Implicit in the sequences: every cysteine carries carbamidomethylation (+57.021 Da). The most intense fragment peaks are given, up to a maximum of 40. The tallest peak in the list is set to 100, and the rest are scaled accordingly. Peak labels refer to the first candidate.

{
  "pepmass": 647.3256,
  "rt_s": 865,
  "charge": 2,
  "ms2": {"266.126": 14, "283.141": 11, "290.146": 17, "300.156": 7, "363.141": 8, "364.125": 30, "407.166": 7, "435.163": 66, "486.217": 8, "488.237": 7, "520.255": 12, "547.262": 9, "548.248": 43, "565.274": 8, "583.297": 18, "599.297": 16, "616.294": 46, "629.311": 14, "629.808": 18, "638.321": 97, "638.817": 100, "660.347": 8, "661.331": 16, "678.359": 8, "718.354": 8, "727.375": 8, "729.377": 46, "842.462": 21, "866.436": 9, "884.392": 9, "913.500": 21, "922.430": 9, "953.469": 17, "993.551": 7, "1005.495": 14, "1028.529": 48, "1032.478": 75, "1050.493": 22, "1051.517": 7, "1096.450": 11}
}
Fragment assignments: 266.13 b2 | 300.16 internal DAL | 363.14 b3-H2O | 364.13 b3-NH3 | 435.16 b4-NH3 | 488.24 y4 | 547.26 b5-H2O | 548.25 b5-NH3 | 565.27 b5 | 583.30 y11++ | 616.29 y6 | 638.32 prec-H2O++ | 638.82 prec-NH3++ | 660.35 b6-H2O | 661.33 b6-NH3 | 678.36 b6 | 718.35 b7-NH3 | 729.38 y7 | 842.46 y8 | 913.50 y9 | 1028.53 y10 | 1032.48 b10-H2O | 1050.49 b10
Proposed peptides:
#1 QHDALLGAEDPK (confident, 99%)
Modified residues: none | Formula: C55H88N16O20 | Bonds covered: 8 of 11 | Neutral mass: 1292.637 Da | Order not shown by the fragments: G7-A8, E9-D10, P11-K12

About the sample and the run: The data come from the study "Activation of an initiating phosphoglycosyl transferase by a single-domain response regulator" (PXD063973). Biological source: Myxococcus xanthus DK 1622. Proteins were subjected to digestion with trypsin. MS instrument: Orbitrap Exploris 480 | fragmentation: HCD.